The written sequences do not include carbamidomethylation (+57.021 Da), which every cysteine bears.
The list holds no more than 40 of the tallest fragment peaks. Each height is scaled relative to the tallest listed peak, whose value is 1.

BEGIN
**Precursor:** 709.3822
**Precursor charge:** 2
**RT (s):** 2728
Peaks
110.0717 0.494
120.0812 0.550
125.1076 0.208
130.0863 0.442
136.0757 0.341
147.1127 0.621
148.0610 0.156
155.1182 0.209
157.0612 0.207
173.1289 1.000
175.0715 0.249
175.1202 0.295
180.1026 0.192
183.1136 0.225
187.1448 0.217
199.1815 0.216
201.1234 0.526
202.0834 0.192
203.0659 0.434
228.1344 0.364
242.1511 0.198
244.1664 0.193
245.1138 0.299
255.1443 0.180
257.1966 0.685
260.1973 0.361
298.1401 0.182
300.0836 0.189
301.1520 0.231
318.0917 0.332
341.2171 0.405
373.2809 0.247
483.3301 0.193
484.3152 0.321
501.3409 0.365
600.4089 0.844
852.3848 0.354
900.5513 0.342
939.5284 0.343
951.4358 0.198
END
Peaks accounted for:
147.1127,y1
260.1973,y2
373.2809,y3
501.3409,y4
600.4089,y5
900.5513,y8
201.1234,b2
130.0863,y1-NH3
483.3301,y4-H2O
484.3152,y4-NH3
183.1136,b2-H2O
298.1401,b3-H2O
173.1289,a2
157.0612,int. SS-H2O
175.0715,int. SS
202.0834,int. SN
203.0659,int. SD
228.1344,int. VQ
242.1511,int. QL
300.0836,int. SDD-H2O
301.1520,int. SNV
318.0917,int. SDD
341.2171,int. VQL
Leading candidate: LSDDSSNVVQLIK
Estimated confidence: confident
Alternatives: none close
Modified residues: none
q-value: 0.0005
Source protein: Integrin beta-2 (Itgb2, P11835)
Position in protein: 346-358
Taxon: Mus musculus
Cleavage: one end was not made by the enzyme
Order taken from the database: L1-S2, D3-S5, S6-V8

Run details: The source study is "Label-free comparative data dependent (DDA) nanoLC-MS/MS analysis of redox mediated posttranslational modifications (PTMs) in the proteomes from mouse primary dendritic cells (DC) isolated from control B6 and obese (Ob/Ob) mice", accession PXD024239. Sample origin: Mus musculus. Splenic dendritic cells (Flt3-L expanded) lysed; reduced (TCEP), alkylated (iodoacetamide), digested with Lys-C, trypsin and Glu-C; C18 desalted. Easy nLC 1000, 120 min gradient, Q Exactive HF positive DDA top15 HCD; technical duplicates. Protease: trypsin. For these measurements the instrument was Q Exactive HF.